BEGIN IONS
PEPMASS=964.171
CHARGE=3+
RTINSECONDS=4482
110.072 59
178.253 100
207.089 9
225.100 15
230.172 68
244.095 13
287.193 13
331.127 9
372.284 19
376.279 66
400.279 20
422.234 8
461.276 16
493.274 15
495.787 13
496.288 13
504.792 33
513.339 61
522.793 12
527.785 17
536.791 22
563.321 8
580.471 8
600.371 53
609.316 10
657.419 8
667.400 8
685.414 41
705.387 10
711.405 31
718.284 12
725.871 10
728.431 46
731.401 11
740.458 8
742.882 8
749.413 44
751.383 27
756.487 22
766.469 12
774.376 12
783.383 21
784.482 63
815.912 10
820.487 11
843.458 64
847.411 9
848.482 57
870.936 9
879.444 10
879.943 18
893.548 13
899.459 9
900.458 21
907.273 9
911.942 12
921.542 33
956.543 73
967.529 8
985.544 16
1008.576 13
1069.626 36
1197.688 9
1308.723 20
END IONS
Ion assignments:
376.28 y1
513.34 y2
600.37 y3
728.43 y4
843.46 y5
422.23 y5++
956.54 y6
1069.63 y7
1197.69 y8
287.19 b1
400.28 b2
749.41 b5
848.48 b6
985.54 b7
493.27 b7++
536.79 b8++
725.87 b11++
783.38 b12++
847.41 b13++
711.41 y4-NH3
1308.72 y9-NH3
685.41 b5-CH4SO
731.40 b5-H2O
784.48 b6-CH4SO
921.54 b7-CH4SO
967.53 b7-H2O
1008.58 b8-CH4SO
527.79 b8-H2O++
609.32 b9-H2O++
774.38 b12-H2O++
372.28 a2
820.49 a6
207.09 internal HS-H2O
225.10 internal HS
244.10 internal DQ
331.13 internal TND
110.07 imm. H
230.17 whole tag
Shortlist:
1) (+229.16)-GLM(+15.99)TTVHSYTNDQQILDQSHK(+229.16) - 0.99
Modifications: a TMT 6/10/11-plex tag on the N-terminus, oxidation on M3 and a TMT 6/10/11-plex tag on K21; Molecular formula: C118[13C]8H202N32[15N]2O41S; Calculated monoisotopic mass: 2889.4697 Da; Intensity explained: 72%; From protein: Glyceraldehyde-3-phosphate dehydrogenase (Dhaf_2781, B8FX86); Measured neutral mass: 2889.491 Da

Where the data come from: The sample comes from Desulfitobacterium hafniense DCB-2. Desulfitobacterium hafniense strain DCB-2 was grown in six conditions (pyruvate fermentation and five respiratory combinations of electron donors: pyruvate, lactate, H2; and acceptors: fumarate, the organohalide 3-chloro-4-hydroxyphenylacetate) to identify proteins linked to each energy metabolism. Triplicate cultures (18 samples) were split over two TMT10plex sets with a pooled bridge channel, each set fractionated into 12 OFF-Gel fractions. Conditions of this sample: strain: DCB-2; material: cells; extract: OFF-Gel peptide fraction; fraction: 08. The digesting enzyme was trypsin. Acquisition: HCD on Orbitrap Fusion Lumos.